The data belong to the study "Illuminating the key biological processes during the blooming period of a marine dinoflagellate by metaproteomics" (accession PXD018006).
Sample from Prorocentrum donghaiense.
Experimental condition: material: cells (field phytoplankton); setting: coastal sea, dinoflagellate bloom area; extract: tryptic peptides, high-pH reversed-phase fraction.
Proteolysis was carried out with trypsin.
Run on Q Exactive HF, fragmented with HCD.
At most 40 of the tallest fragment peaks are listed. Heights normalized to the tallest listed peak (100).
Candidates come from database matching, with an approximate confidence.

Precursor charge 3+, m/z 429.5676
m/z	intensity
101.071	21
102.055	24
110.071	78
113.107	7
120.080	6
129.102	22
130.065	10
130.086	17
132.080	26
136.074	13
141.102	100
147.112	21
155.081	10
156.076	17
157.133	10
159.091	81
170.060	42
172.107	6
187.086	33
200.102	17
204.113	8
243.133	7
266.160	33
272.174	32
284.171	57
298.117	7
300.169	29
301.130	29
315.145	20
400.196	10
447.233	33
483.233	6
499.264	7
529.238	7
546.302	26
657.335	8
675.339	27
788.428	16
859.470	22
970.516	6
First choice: LWQALEVYHK
ID confidence: 0.98
Molecular formula: C62H91N15O15
Theoretical neutral mass: 1285.6819 Da
Mass error: -0.7 ppm
Cleavages seen: 8 of 9
Source protein: Uncharacterized protein (PCOR1329_LOCUS67617, A0ABN9WI93)
Measured neutral mass: 1285.681 Da
Stretches of unproven order: L1-W2
Interpreted peaks: immonium W = 159.091 | immonium H = 110.071 | y2 = 284.171 | y3 = 447.233 | y2-H2O = 266.160 | a2 = 272.174 | b2 = 300.169 | internal YH = 301.130 | y5 = 675.339 | y4 = 546.302 | immonium E = 102.055 | y1-H2O = 129.102 | y7 = 859.470 | immonium Q = 101.071 | y1 = 147.112 | internal WQ = 315.145 | y1-NH3 = 130.086 | internal QA = 200.102 | y6 = 788.428 | immonium Y = 136.074 | internal VYH = 400.196 | y5-H2O = 657.335 | internal EVYH = 529.238 | internal LE = 243.133 | b4 = 499.264 | internal QA-CO = 172.107